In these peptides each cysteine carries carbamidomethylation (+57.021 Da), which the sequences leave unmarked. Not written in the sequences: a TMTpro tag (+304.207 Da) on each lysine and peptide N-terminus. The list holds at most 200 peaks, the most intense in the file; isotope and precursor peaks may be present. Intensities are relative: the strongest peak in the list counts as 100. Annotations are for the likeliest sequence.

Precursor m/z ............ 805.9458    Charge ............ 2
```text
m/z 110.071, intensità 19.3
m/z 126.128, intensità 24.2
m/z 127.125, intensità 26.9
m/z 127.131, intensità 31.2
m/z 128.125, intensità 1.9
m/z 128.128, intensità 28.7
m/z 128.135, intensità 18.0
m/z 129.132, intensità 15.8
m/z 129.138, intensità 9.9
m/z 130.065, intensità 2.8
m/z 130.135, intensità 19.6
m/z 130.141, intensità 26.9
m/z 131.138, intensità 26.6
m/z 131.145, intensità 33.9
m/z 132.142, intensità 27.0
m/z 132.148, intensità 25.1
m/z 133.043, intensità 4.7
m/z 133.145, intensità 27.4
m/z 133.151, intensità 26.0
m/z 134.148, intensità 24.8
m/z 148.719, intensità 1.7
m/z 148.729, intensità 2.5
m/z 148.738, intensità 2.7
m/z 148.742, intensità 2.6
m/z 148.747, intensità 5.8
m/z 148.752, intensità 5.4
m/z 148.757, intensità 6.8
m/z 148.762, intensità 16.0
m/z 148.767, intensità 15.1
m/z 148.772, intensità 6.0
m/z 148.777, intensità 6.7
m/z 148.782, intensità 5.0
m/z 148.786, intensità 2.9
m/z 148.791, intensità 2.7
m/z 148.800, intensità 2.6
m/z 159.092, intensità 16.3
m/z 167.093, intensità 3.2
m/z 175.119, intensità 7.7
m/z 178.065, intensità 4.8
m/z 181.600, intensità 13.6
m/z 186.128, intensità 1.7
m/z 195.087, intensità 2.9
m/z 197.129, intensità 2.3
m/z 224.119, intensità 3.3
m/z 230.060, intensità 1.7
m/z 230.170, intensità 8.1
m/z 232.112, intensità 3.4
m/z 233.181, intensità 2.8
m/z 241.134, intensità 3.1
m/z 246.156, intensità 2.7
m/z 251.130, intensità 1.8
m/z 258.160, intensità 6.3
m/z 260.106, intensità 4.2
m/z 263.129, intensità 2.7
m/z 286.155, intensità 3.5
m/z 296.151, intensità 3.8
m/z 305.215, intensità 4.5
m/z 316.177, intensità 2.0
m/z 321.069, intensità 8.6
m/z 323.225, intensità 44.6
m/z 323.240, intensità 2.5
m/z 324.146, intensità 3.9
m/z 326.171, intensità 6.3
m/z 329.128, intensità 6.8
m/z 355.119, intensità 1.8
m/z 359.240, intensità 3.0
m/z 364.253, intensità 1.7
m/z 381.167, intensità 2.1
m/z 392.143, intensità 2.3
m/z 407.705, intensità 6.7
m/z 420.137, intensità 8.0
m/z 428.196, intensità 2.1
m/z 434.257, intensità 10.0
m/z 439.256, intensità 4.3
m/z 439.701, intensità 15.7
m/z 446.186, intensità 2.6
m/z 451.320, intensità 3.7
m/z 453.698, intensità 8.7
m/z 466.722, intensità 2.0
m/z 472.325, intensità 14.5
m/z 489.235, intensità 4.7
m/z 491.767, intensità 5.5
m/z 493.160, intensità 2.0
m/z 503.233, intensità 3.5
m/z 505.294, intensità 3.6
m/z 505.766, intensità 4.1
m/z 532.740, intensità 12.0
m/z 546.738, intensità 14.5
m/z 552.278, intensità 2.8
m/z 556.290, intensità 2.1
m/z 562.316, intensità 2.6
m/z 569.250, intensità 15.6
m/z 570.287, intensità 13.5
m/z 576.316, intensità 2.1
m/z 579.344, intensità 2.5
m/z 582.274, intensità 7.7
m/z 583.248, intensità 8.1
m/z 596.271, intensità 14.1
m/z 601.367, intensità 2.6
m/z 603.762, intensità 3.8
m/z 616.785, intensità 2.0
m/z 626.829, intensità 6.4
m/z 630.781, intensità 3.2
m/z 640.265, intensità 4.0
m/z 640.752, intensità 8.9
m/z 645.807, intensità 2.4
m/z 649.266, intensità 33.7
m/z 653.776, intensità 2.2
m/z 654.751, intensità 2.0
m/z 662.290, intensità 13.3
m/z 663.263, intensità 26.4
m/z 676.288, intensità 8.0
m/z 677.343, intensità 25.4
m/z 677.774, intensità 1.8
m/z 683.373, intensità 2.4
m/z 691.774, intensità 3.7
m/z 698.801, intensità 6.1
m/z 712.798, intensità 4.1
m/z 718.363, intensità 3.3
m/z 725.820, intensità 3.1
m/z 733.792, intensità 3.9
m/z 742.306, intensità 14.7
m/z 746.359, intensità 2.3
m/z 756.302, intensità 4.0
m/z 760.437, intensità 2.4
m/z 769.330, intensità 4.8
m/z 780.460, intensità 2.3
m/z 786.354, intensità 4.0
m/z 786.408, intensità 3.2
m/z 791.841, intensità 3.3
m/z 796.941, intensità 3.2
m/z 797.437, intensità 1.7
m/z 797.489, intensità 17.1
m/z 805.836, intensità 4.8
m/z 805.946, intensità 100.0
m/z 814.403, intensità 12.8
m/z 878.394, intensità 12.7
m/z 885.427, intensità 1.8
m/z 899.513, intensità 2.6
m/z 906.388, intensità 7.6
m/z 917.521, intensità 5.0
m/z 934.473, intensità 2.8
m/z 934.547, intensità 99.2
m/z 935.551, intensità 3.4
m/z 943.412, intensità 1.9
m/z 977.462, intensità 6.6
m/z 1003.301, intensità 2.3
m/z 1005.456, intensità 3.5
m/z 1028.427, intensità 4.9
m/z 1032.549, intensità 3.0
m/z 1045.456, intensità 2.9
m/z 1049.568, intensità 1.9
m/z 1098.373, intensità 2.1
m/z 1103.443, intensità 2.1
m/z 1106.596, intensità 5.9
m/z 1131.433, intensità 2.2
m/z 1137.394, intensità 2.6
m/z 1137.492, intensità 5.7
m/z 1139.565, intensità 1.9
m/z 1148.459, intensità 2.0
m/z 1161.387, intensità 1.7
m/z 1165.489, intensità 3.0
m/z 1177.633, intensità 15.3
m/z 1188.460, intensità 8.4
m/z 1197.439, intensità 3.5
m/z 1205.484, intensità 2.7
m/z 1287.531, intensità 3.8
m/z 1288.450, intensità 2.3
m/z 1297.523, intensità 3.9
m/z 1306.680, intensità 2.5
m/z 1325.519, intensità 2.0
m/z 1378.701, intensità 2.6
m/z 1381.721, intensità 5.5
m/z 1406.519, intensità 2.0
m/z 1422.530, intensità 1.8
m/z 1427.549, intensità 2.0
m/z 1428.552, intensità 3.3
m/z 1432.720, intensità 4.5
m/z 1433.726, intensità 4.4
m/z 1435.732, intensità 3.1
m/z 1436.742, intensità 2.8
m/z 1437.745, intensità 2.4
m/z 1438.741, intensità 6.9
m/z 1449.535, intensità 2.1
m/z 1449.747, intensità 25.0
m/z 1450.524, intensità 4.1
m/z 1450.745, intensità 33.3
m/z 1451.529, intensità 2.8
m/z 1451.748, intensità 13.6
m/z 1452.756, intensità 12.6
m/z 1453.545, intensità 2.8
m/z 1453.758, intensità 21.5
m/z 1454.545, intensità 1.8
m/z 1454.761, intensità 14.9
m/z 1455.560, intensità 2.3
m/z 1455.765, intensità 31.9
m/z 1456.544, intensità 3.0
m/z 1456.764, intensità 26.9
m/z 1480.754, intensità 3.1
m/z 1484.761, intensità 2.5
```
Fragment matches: 175.119 [y1 +R]; 246.156 [y2 +A]; 359.240 [y3 +L]; 472.325 [y4 +L]; 601.367 [y5 +E]; 797.489 [y7 +PV]; 934.547 [y8 +H]; 1049.568 [y9 +D]; 1106.596 [y10 +G]; 1177.633 [y11 +A]; 434.257 [b1 +E]; 505.294 [b2 +A]; 562.316 [b3 +G]; 677.343 [b4 +D]; 814.403 [b5 +H]; 505.766 [b7^2 +PV]; 1139.565 [b8 +E]; 570.287 [b8^2]; 626.829 [b9^2 +L]; 683.373 [b10^2 +L]; 780.460 [y7-17]; 917.521 [y8-17]; 1032.549 [y9-17]; 786.408 [a5]; 796.941 [p-18^2]; 805.946 [p^2]; 326.171 [int(PVE)]; 439.256 [int(PVEL)]; 110.071 [imm. H]; 305.215 [intact tag]; 126.128 [reporter ion]; 127.125 [reporter ion]; 127.131 [reporter ion]; 128.125 [reporter ion]; 128.128 [reporter ion]; 128.135 [reporter ion]; 129.132 [reporter ion]; 129.138 [reporter ion]; 130.135 [reporter ion]; 130.141 [reporter ion]; 131.138 [reporter ion]; 131.145 [reporter ion]; 132.142 [reporter ion]; 132.148 [reporter ion]; 133.145 [reporter ion]; 133.151 [reporter ion]; 134.148 [reporter ion]; 797.437 [p-18^2 M+1]; 935.551 [y8 M+1]
Top candidate: EAGDHPVELLAR
Certainty: confident
Elemental formula: C64[13C]7H116N18[15N]2O22
Theoretical neutral mass: 1609.8749 Da
Precursor error: +1.4 ppm
Matched intensity: 46%
Backbone bonds with an ion: 10 of 11
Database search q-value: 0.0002
Organism: Mus musculus
Stretches of unproven order: P6-V7

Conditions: Biological source: Mus musculus. Sample conditions: multiplex: pooled TMTpro-16plex channels of mixed experimental conditions. Digestion was done with trypsin. Tandem mass spectra were obtained on Orbitrap Eclipse by means of HCD fragmentation.